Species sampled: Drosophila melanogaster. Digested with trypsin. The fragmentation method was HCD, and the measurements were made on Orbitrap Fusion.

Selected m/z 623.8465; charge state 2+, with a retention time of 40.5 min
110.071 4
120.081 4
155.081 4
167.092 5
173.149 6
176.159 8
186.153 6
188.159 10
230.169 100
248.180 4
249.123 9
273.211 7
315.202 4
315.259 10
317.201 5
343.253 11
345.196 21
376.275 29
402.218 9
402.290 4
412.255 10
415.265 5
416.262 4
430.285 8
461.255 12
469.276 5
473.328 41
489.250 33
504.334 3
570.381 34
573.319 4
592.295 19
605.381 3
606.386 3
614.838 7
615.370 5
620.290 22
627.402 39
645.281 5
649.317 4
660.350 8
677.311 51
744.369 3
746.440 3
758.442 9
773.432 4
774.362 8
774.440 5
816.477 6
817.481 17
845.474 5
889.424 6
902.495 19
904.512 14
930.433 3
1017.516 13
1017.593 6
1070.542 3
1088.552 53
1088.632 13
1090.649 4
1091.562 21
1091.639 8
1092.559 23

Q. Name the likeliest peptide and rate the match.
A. {"[+229.1629]-DGSMGPPK[+229.1629]": "99%"}

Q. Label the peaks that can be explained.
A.
whole tag	230.169
b5	677.311
y2	473.328
y4	627.402
y3	570.381
b3	489.250
y1	376.275
b4	620.290
b1	345.196
a4	592.295
y7	902.495
a3	461.255
b2	402.218
y5	758.442
b6	774.362
parent-18(2+)	614.838
y6	845.474
a1	317.201
a5	649.317
int GP	155.081

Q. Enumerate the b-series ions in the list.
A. b1, b2, b3, b4, b5 and b6.

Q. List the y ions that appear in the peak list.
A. y1, y2, y3, y4, y5, y6 and y7.